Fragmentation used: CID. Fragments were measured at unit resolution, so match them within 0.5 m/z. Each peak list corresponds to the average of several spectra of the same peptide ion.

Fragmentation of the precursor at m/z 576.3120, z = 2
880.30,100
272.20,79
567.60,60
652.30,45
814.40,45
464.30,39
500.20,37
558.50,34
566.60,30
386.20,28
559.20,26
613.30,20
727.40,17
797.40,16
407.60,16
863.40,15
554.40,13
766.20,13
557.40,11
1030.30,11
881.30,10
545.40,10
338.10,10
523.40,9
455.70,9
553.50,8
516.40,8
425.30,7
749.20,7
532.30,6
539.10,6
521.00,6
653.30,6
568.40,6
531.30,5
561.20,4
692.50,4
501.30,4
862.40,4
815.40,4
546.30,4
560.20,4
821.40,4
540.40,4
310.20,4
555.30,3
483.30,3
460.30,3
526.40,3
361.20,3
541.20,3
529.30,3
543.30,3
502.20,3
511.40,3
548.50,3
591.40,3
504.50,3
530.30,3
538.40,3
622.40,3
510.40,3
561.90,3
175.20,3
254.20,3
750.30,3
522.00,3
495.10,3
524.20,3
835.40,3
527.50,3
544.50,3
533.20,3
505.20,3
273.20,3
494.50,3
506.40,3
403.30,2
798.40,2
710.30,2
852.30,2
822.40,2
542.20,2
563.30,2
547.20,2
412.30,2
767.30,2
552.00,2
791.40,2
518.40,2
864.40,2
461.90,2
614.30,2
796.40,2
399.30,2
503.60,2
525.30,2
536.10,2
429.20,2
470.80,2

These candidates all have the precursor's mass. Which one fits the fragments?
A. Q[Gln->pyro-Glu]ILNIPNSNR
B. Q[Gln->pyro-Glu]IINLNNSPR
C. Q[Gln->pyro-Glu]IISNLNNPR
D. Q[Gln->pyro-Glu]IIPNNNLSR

C, that is, Q[Gln->pyro-Glu]IISNLNNPR. Compare the matched b and y ions: 7 for A, 8 for B, 16 for C and 6 for D.

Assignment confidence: high
Fragment ions:
175.20	y(1)
272.20	y(2)
386.20	y(3)
500.20	y(4)
613.30	y(5)
727.40	y(6)
814.40	y(7)
407.60	y(7)²⁺
464.30	y(8)²⁺
338.10	b(3)
425.30	b(4)
652.30	b(6)
880.30	b(8)
710.30	y(6)-NH3
796.40	y(7)-H2O
797.40	y(7)-NH3
862.40	b(8)-H2O
863.40	b(8)-NH3
310.20	a(3)
567.60	p-H2O²⁺
501.30	y(4) 13C
614.30	y(5) 13C
653.30	b(6) 13C
798.40	y(7)-NH3 13C
815.40	y(7) 13C
864.40	b(8)-NH3 13C
881.30	b(8) 13C